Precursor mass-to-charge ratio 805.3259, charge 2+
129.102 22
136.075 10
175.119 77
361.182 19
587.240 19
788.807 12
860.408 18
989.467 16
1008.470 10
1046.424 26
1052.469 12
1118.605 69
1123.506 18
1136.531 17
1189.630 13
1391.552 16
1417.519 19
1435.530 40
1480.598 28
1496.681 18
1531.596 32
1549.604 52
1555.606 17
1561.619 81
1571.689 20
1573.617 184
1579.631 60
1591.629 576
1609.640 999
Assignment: EASFEYLQNEGER, carrying a calcium ion in place of two protons (+37.947 Da) at an undetermined site (40%) / something else (60%)
Neutral mass: 1608.637 Da
Interpreted peaks:
175.119 → y(1)
361.182 → y(3)
1008.470 → y(8)
1480.598 → y(12)
1435.530 → b(12)
587.240 → y(5)-NH3
1391.552 → y(11)-H2O
1417.519 → b(12)-H2O
1609.640 → precursor
136.075 → immonium Y

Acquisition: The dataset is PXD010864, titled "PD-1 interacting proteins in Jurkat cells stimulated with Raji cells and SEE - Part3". Species sampled: Homo sapiens. Sample details: strain: Jurkat T cells with Raji B cells; material: cell lysate; extract: Strep-Tactin affinity purification of PD-1 complexes. The enzyme used for digestion was trypsin. Spectra from Orbitrap Fusion Lumos. Peaks come from MaxQuant's processed lists, in which most multiply charged fragments are given as 1+.